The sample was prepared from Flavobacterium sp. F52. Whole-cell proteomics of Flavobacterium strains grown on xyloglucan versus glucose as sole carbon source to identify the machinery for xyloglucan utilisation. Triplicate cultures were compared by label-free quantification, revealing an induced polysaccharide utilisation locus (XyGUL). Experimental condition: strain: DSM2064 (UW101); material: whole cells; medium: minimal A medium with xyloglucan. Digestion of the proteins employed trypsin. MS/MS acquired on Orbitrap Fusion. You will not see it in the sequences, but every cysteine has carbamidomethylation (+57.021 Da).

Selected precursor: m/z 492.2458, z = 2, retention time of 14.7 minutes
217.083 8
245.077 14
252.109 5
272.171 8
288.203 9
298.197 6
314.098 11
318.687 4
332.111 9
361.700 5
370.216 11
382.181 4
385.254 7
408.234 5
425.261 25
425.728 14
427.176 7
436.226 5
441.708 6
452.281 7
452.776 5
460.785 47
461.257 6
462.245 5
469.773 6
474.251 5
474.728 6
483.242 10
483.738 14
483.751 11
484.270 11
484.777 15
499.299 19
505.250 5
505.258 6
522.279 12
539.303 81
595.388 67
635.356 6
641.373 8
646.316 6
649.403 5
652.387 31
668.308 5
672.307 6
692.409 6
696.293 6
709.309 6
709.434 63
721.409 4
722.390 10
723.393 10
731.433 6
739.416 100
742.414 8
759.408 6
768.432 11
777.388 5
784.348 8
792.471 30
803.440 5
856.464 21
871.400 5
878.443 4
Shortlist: {"DESLNHLR": "high"}
Monoisotopic mass: 982.4832 Da
Precursor mass error: -6.3 ppm
Intensity explained: 45%
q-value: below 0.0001
Protein: Phosphomethylpyrimidine synthase (thiC, A0AAC9CY83)
Residues: 105-112
Order taken from the database: D1-E2, L7-R8
Labelled peaks: 217.083 -> a2+ | 245.077 -> b2+ | 252.109 -> int(NH) | 288.203 -> y2+ | 314.098 -> b3-H2O+ | 332.111 -> b3+ | 361.700 -> y6-NH3++ | 370.216 -> y6++ | 408.234 -> y3-NH3+ | 425.261 -> y3+ | 425.728 -> y7-H2O++ | 427.176 -> b4-H2O+ | 483.242 -> parent-H2O++ | 483.738 -> parent-NH3++ | 522.279 -> y4-NH3+ | 539.303 -> y4+ | 635.356 -> y5-NH3+ | 652.387 -> y5+ | 696.293 -> b6+ | 721.409 -> y6-H2O+ | 722.390 -> y6-NH3+ | 739.416 -> y6+
Probable second peptide in the scan: KM(+15.99)NPIIPR (2+, m/z 492.79): 272.171 -> y2+ | 385.254 -> y3+ | 595.388 -> y5+ | 709.434 -> y6+ | 856.464 -> y7+